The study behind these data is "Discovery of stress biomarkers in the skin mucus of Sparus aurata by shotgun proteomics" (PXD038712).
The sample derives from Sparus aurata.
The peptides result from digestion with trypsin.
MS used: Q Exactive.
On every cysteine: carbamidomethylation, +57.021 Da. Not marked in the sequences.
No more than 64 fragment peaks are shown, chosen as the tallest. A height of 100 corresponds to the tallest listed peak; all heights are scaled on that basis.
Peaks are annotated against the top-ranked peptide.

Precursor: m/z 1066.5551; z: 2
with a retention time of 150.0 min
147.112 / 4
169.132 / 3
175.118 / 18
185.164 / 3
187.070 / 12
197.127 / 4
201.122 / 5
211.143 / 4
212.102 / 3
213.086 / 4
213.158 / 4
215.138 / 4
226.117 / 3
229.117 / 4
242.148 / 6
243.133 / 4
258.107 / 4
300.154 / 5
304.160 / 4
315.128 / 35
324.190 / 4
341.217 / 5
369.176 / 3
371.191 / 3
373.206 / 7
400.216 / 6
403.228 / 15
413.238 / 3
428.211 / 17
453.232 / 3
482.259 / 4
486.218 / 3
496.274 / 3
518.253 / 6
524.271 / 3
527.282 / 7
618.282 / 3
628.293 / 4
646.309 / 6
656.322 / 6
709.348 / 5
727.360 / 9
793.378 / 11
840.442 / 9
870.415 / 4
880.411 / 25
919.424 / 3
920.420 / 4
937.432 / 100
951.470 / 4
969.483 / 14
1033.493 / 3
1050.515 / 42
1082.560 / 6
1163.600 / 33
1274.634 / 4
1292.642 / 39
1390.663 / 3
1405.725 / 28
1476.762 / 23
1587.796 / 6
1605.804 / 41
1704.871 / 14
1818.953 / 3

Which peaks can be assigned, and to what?
175.118 y1
304.160 y2
403.228 y3
518.253 y4
646.309 y5
793.378 y6
880.411 y7
937.432 y8
1050.515 y9
1163.600 y10
1292.642 y11
1405.725 y12
1476.762 y13
1605.804 y14
1704.871 y15
187.070 b2
315.128 b3
428.211 b4
527.282 b5
656.322 b6
727.360 b7
840.442 b8
969.483 b9
1082.560 b10
919.424 y8-H2O
1033.493 y9-NH3
1274.634 y11-H2O
1587.796 y14-H2O
709.348 b7-H2O
951.470 b9-H2O
400.216 a4
185.164 internal LV-CO
201.122 internal VE-CO
213.158 internal LV
215.138 internal LE-CO
229.117 internal VE
242.148 internal QL
243.133 internal LE
258.107 internal EQ
300.154 internal VEA
341.217 internal QLV
371.191 internal EQL
413.238 internal LVEA
920.420 y8-H2O isotope

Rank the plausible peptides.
{"GEQLVEALELLGSFQDVER": "90%"}

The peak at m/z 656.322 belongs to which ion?
The peak at m/z 656.322 is assigned to b6, which represents the first 6 residues (GEQLVE), charge 1+.

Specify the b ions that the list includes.
b2, b3, b4, b5, b6, b7, b8, b9 and b10.

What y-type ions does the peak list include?
y1, y2, y3, y4, y5, y6, y7, y8, y9, y10, y11, y12, y13, y14 and y15.